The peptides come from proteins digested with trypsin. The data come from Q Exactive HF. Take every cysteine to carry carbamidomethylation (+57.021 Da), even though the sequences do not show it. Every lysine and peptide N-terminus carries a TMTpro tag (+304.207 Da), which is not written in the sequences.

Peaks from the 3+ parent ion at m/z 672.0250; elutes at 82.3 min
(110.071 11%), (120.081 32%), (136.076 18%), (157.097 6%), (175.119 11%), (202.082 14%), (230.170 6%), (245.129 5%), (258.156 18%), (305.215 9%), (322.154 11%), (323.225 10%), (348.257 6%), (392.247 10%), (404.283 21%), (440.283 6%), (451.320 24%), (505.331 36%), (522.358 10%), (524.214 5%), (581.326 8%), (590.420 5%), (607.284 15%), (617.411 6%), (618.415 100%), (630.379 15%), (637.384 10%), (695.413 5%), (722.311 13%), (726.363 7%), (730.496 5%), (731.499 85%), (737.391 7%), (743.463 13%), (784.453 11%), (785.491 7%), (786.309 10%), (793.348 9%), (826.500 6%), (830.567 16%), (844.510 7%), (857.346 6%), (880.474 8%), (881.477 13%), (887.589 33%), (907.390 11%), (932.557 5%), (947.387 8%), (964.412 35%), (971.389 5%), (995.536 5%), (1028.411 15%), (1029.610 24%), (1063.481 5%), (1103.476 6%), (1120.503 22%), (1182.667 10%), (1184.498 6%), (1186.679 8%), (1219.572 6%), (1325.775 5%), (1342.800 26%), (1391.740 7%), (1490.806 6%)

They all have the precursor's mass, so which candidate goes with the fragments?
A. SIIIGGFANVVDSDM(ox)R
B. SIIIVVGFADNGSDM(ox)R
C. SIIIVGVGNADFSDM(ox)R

Option C: SIIIVGVGNADFSDM(ox)R. Ion matches (b and y): 7 for A, 10 for B and 14 for C.

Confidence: almost certain
Peak labels: 175.119 [y(1)] | 322.154 [y(2)] | 524.214 [y(4)] | 786.309 [y(6)] | 857.346 [y(7)] | 971.389 [y(8)] | 1028.411 [y(9)] | 1184.498 [y(11)] | 392.247 [b(1)] | 505.331 [b(2)] | 618.415 [b(3)] | 731.499 [b(4)] | 830.567 [b(5)] | 887.589 [b(6)] | 258.156 [y(2)-CH4SO] | 607.284 [y(5)-CH4SO] | 722.311 [y(6)-CH4SO] | 793.348 [y(7)-CH4SO] | 907.390 [y(8)-CH4SO] | 964.412 [y(9)-CH4SO] | 1063.481 [y(10)-CH4SO] | 1120.503 [y(11)-CH4SO] | 1219.572 [y(12)-CH4SO] | 1325.775 [b(11)-H2O] | 590.420 [a(3)] | 157.097 [int(VG)] | 120.081 [imm(F)] | 305.215 [cleaved tag]